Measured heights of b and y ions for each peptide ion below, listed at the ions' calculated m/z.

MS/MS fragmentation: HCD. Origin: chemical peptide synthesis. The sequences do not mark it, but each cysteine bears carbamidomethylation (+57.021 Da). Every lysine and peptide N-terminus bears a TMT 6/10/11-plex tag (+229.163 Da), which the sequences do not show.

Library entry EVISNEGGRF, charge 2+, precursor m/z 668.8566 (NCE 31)
166.086, 110 y1
322.187, 30 y2
359.213, 909 b1
379.209, 30 y3
436.230, 869 y4
458.281, 779 b2
565.273, 90 y5
571.365, 719 b3
586.317, 999 b9^2+
658.397, 330 b4
679.316, 100 y6
766.348, 360 y7
772.440, 320 b5
879.432, 400 y8
901.483, 529 b6
958.504, 150 b7
978.500, 549 y9
1015.526, 180 b8

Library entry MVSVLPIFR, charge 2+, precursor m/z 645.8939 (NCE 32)
175.119, 333 y1
361.211, 333 b1
460.279, 222 b2
532.324, 111 y4
547.311, 111 b3
645.408, 999 y5
759.464, 777 b5
831.509, 333 y7
930.577, 444 y8
969.600, 222 b7

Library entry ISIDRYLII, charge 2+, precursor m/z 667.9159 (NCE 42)
132.102, 20 y1
245.186, 90 y2
343.254, 999 b1
407.753, 330 b5^2+
430.286, 170 b2
489.285, 90 b6^2+
543.370, 180 b3
545.827, 150 b7^2+
602.369, 50 b8^2+
658.397, 290 b4
677.434, 290 y5
792.461, 50 y6
905.545, 70 y7
992.578, 240 y8

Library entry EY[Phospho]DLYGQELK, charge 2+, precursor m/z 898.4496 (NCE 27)
359.213, 230 b1
376.276, 799 y1
489.360, 539 y2
602.242, 110 b2
618.402, 250 y3
717.269, 999 b3
746.461, 80 y4
803.482, 440 y5
830.353, 250 b4
966.546, 220 y6
993.417, 340 b5
1050.438, 110 b6
1079.630, 460 y7
1178.497, 70 b7
1194.657, 50 y8
1307.539, 170 b8
1420.624, 150 b9
1437.686, 50 y9

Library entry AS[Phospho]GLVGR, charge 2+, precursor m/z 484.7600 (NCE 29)
175.119, 999 y1
232.140, 450 y2
301.207, 220 b1
331.209, 410 y3
468.206, 210 b2
501.314, 879 y5
638.311, 300 b4
737.380, 340 b5
794.401, 160 b6

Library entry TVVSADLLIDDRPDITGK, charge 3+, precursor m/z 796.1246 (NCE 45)
331.218, 839 b1
376.276, 300 y1
430.286, 599 b2
433.297, 300 y2
508.309, 190 y7^2+
529.355, 370 b3
534.345, 340 y3
565.822, 170 y8^2+
616.387, 230 b4
623.335, 20 y9^2+
647.429, 350 y4
687.424, 90 b5
736.420, 20 y11^2+
762.456, 90 y5
792.962, 50 y12^2+
802.451, 999 b6
859.509, 370 y6
870.472, 20 b14^2+
915.535, 260 b7
929.510, 30 y15^2+
977.538, 30 b16^2+
1015.610, 60 y7
1028.619, 100 b8
1130.637, 80 y8
1245.664, 20 y9
1256.730, 20 b10
1358.748, 20 y10
1371.757, 20 b11
1471.832, 20 y11

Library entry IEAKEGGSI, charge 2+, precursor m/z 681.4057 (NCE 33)
132.102, 20 y1
219.134, 40 y2
343.254, 769 b1
450.800, 390 b4^2+
472.297, 589 b2
515.321, 999 b5^2+
543.334, 190 b3
543.832, 300 b6^2+
572.342, 480 b7^2+
615.858, 999 b8^2+
819.477, 160 y6
890.514, 400 y7
1019.557, 529 y8

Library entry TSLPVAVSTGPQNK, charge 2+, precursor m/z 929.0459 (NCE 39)
331.218, 310 b1
376.276, 270 y1
418.250, 999 b2
490.319, 210 y2
531.334, 719 b3
618.377, 20 y3
628.387, 90 b4
715.430, 240 y4
727.455, 200 b5
772.451, 280 y5
798.492, 230 b6
873.499, 120 y6
897.561, 100 b7
960.531, 230 y7
984.593, 40 b8
1059.600, 80 y8
1085.640, 20 b9
1130.637, 80 y9
1142.662, 20 b10
1229.705, 20 y10
1326.758, 130 y11

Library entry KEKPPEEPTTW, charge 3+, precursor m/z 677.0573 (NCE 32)
205.097, 210 y1
306.145, 260 y2
358.739, 30 b2^2+
504.245, 90 y4
537.368, 260 b3^2+
585.894, 40 b4^2+
587.428, 20 b1
633.288, 20 y5
698.942, 310 b6^2+
716.471, 50 b2
763.463, 999 b7^2+
811.990, 130 b8^2+
862.513, 440 b9^2+
913.037, 180 b10^2+
956.436, 90 y8
1073.729, 40 b3
1525.919, 10 b7

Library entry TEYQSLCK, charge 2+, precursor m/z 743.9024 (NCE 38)
331.218, 529 b1
376.276, 609 y1
460.260, 999 b2
536.306, 739 y2
623.324, 430 b3
649.390, 330 y3
736.422, 599 y4
751.382, 549 b4
838.414, 420 b5
864.481, 230 y5
951.498, 220 b6
1027.544, 280 y6
1111.529, 120 b7
1156.587, 150 y7

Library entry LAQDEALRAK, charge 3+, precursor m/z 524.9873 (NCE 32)
394.271, 375 y5^2+
447.313, 125 y2
458.793, 999 y6^2+
615.854, 125 y9^2+
657.377, 500 b4
786.419, 250 b5

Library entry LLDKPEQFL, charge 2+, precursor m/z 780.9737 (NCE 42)
132.102, 40 y1
279.170, 30 y2
343.254, 749 b1
407.229, 10 y3
456.338, 320 b2
464.815, 180 b4^2+
513.342, 40 b5^2+
571.365, 999 b3
577.863, 260 b6^2+
633.324, 50 y5
641.892, 160 b7^2+
715.426, 30 b8^2+
928.623, 20 b4
990.582, 140 y6
1105.609, 40 y7
1218.693, 30 y8

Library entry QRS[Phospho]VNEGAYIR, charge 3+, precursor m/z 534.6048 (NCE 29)
175.119, 879 y1
257.669, 370 b2^2+
288.203, 90 y2
341.168, 819 b3^2+
358.229, 60 b1
411.709, 30 y7^2+
447.723, 599 b5^2+
451.266, 230 y3
512.245, 979 b6^2+
522.303, 190 y4
540.755, 160 b7^2+
576.274, 430 b8^2+
579.325, 999 y5
657.806, 599 b9^2+
708.367, 350 y6
714.348, 220 b10^2+
822.410, 410 y7
921.479, 310 y8